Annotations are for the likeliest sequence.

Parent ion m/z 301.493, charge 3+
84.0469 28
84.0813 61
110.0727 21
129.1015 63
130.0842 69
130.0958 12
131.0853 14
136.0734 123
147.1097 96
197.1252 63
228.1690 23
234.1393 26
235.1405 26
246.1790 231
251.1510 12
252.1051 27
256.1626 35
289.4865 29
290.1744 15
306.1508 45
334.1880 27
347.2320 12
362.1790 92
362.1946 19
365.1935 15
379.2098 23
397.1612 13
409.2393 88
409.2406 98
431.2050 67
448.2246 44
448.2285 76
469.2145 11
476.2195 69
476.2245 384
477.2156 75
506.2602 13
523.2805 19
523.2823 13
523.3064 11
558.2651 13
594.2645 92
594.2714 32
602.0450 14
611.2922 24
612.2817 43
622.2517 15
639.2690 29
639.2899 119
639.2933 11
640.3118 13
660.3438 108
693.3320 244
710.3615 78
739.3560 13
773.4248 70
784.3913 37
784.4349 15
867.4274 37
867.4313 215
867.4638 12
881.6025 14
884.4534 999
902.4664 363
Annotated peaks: y1 +K (147.1097) | y2 +V (246.1790) | y3 +Y (409.2406) | y4 +N (523.2823) | y5 +H (660.3438) | y6 +L (773.4248) | y1-H2O (129.1015) | y1-NH3 (130.0842) | y2-H2O (228.1690) | y4-NH3 (506.2602) | b3-H2O (362.1790) | b4-H2O (476.2245) | precursor (902.4664) | Imm-K-NH3 (84.0813) | Imm-Y (136.0734)
Possible identities:
1. ELHNYVK 99%
Modifications: none | Molecular formula: C41H63N11O12 | Calculated mass: 901.4658 Da | Share of listed intensity explained: 38% | Bonds covered: 6 of 6 | Source protein: Thioredoxin fold domain-containing protein (F7218_06865, A0A0L0PRJ9) | Position in protein: 104-110 | Stretches of unproven order: none

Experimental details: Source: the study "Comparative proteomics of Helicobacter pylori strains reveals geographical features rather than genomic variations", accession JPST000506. Sample conditions: organism: Helicobacter pylori. Proteolysis was carried out with trypsin.